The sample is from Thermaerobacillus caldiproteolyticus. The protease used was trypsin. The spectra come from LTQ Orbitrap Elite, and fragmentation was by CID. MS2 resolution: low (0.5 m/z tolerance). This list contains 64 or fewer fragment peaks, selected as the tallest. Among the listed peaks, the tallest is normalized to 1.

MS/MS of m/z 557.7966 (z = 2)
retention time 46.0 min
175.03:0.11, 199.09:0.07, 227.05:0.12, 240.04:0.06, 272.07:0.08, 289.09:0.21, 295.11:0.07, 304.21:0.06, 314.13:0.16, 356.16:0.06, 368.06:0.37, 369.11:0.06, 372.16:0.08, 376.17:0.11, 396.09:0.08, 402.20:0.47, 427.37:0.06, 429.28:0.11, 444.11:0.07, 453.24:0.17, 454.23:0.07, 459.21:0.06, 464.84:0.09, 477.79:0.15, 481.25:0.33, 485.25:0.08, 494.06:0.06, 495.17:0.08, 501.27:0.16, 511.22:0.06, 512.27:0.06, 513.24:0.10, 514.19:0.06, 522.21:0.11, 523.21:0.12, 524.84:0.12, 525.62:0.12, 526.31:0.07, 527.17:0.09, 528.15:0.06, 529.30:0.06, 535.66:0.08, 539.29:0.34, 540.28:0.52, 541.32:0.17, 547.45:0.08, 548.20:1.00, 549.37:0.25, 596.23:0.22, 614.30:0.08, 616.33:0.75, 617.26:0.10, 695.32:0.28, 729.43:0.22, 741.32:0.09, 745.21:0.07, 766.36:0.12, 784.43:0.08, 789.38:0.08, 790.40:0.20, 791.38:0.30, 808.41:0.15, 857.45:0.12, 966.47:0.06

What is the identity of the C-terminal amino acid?
Arginine [R].

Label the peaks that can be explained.
y1 = 175.03 | y2 = 289.09 | y3 = 402.20 | y4 = 501.27 | y5 = 616.33 | y6 = 729.43 | y7 = 857.45 | y7++ = 429.28 | b5 = 614.30 | y2-NH3 = 272.07 | b2-H2O = 240.04 | b3-H2O = 368.06 | b4-H2O = 481.25 | b5-H2O = 596.23 | b6-H2O = 695.32 | b7-H2O = 808.41 | y5 isotope = 617.26

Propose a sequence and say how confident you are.
EQQIDVINR
Confidence: secure, 99%

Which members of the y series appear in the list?
y1, y2, y3, y4, y5, y6 and y7.

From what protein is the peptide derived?
Formate acetyltransferase (HNR31_001157, A0A7V9Z5G4), residues 738 to 746.

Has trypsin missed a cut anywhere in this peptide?
Missed cleavages: none.

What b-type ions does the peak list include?
b5.